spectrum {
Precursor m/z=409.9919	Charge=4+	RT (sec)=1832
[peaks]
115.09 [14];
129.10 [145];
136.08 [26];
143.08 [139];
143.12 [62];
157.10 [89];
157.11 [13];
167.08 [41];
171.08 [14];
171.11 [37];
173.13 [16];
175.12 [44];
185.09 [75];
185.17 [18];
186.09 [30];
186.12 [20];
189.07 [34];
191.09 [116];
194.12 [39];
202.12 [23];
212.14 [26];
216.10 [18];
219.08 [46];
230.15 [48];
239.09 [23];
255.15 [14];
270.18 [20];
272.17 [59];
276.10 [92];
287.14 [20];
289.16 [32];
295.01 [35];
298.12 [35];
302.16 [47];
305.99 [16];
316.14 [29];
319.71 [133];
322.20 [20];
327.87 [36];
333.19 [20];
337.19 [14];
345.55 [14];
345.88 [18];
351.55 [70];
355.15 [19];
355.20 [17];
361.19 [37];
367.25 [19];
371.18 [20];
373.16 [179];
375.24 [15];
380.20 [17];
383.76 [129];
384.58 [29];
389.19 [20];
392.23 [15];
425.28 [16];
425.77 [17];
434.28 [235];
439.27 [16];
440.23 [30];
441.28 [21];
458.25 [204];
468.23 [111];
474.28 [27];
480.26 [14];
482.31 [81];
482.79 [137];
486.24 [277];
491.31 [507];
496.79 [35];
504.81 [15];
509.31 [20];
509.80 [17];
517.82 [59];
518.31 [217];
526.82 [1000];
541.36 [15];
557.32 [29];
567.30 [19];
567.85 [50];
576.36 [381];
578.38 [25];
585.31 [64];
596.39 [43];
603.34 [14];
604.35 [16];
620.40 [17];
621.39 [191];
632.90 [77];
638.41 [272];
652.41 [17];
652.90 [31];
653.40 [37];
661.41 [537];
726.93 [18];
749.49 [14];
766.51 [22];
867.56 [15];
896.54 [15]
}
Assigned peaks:
mz,ion
175.12,y1
272.17,y2
541.36,y4
638.41,y5
319.71,y5^2
766.51,y6
383.76,y6^2
867.56,y7
434.28,y7^2
491.31,y8^2
327.87,y8^3
526.82,y9^2
351.55,y9^3
576.36,y10^2
384.58,y10^3
632.90,y11^2
661.41,y12^2
441.28,y12^3
726.93,y13^2
185.09,b2
316.14,b3
373.16,b4
486.24,b5
585.31,b6
157.11,y1-H2O
255.15,y2-NH3
621.39,y5-NH3
749.49,y6-NH3
375.24,y6-NH3^2
425.28,y7-H2O^2
425.77,y7-NH3^2
482.79,y8-NH3^2
517.82,y9-H2O^2
518.31,y9-NH3^2
567.85,y10-NH3^2
652.41,y12-H2O^2
652.90,y12-NH3^2
167.08,b2-H2O
298.12,b3-H2O
355.15,b4-H2O
468.23,b5-H2O
567.30,b6-H2O
157.10,a2
458.25,a5
557.32,a6
143.12,int GL-CO
171.11,int GL
186.09,int AN
189.07,int MG
191.09,int SM-CO
212.14,int TK-H2O
216.10,int NT
219.08,int SM
230.15,int TK
270.18,int GLV
276.10,int SMG
287.14,int ANT
302.16,int MGL
367.25,int PIR
389.19,int SMGL
653.40,y12-NH3^2 isotope
Assignment: PSMGLVANTKPIRPR
Probability: 99%
Modified residues: none
Calculated monoisotopic mass: 1635.9243 Da
Backbone bonds with an ion: 12 of 14

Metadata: Derived from Homo sapiens. Proteolysis was carried out with trypsin. Fragment ions were generated by HCD.